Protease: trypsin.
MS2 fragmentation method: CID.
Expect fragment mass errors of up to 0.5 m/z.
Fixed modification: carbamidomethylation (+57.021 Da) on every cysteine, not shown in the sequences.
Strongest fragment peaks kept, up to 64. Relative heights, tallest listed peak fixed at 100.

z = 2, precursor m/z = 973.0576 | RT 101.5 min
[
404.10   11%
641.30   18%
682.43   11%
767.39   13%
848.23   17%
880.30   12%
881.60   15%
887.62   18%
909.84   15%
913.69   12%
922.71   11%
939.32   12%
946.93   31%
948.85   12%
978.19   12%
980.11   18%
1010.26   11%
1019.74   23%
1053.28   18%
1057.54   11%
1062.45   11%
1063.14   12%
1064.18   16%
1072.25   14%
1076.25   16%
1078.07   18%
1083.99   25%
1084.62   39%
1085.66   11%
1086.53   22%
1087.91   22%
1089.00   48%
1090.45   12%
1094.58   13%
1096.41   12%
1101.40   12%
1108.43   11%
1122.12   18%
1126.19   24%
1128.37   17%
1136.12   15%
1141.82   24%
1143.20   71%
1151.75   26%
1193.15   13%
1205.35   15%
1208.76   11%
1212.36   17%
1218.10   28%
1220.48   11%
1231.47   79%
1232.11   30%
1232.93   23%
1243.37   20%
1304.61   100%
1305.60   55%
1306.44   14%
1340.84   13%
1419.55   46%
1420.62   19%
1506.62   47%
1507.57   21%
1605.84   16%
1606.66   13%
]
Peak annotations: y3 +AWK = 404.10; y6 +TYV = 767.39; y7 +L = 880.30; y9 +DI = 1108.43; y11 +PV = 1304.61; y12 +N[+0.9840] = 1419.55; y13 +S = 1506.62; y14 +V = 1605.84; b6 = 641.30; y9-H2O = 1090.45; y11 iso1 = 1305.60; y12 iso1 = 1420.62; y13 iso1 = 1507.57; y14 iso1 = 1606.66
First choice: LLIVSN[+0.9840]PVDILTYVAWK [0.65]; alternatively LIIVSN[+0.9840]PVDILTYVAWK [0.30]
Mass alone cannot separate the I and L versions.